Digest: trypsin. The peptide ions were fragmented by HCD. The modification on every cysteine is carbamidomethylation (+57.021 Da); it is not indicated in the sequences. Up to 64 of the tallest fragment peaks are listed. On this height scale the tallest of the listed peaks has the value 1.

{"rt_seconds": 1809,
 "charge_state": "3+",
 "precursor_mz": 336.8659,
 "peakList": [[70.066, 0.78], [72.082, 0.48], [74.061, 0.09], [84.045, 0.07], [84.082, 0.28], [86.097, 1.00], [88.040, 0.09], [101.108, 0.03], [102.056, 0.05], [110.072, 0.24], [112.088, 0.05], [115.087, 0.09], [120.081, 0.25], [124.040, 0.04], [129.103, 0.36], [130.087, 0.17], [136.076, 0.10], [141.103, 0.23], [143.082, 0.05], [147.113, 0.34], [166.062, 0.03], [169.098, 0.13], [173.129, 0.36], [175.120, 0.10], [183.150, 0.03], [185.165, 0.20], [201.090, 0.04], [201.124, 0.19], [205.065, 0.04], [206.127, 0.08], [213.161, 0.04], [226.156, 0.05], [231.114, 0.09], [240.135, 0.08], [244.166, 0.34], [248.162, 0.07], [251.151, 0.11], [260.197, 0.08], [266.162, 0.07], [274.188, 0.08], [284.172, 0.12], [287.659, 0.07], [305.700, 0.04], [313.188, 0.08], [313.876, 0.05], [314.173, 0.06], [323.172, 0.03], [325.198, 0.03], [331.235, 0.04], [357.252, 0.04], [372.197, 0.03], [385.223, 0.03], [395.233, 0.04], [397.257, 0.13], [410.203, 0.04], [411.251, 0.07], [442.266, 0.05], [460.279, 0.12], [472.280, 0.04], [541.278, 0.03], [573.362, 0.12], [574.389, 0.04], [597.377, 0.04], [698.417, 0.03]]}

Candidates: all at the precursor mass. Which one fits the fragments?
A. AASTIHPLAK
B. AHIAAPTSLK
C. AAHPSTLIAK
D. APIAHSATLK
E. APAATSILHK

Answer: E (APAATSILHK). Series b and y, matched ions: 4 for A, 3 for B, 4 for C, 4 for D and 8 for E.

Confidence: 0.99
Peak identities: P immonium (70.066), y1^2 (74.061), K-NH3 immonium (84.082), L/I immonium (86.097), K immonium (101.108), H immonium (110.072), internal AA-CO (115.087), y1-H2O (129.103), y1-NH3 (130.087), a2 (141.103), internal AA (143.082), y1 (147.113), b2 (169.098), internal SI-CO (173.129), internal SI (201.124), b3 (240.135), internal LH (251.151), y2-H2O (266.162), y2 (284.172), y9^3 (313.188), y3 (397.257), y5 (597.377), y6 (698.417)